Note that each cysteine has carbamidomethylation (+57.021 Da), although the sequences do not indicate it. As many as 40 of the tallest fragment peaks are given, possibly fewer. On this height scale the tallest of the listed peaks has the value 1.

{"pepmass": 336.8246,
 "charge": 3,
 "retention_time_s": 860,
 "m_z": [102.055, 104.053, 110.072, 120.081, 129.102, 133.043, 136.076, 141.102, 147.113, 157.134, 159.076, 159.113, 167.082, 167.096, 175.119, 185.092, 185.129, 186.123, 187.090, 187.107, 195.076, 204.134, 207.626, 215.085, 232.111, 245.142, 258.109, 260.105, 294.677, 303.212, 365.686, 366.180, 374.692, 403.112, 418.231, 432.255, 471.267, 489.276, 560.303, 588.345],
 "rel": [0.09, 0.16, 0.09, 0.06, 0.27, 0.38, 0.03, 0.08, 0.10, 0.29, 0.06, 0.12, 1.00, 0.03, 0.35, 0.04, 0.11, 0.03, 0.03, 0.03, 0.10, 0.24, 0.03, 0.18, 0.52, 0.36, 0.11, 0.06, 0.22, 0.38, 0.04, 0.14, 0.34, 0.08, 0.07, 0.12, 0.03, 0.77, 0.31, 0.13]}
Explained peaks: 175.119: y1+ +R, 303.212: y2+ +K, 432.255: y3+ +E, 489.276: y4+ +G, 245.142: y4++, 588.345: y5+ +V, 294.677: y5++, 374.692: y6++ +C, 207.626: y3-H2O++, 471.267: y4-H2O+, 365.686: y6-H2O++, 366.180: y6-NH3++, 403.112: b3-H2O+, 102.055: a1+, 232.111: internal CV-CO, 260.105: internal CV, 104.053: M immonium, 133.043: C(cam) immonium
Hits:
#1 EMCVGEKR: near certain
Modifications: only the fixed ones; Molecular formula: C39H69N13O14S2; Precursor error: -0.9 ppm; Share of listed intensity explained: 55%; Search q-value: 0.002; Measured neutral mass: 1007.452 Da; Order taken from the database: E1-M2

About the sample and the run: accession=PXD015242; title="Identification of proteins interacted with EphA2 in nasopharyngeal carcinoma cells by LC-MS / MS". Species of origin: Homo sapiens. Sample conditions: strain: 5-8F nasopharyngeal carcinoma cell line; material: cell lysate; health: nasopharyngeal carcinoma; extract: anti-EphA2 co-immunoprecipitate, SDS-PAGE in-gel tryptic digest. Digestion of the proteins employed trypsin. Peptides were fragmented with HCD and the spectra were recorded on Q Exactive.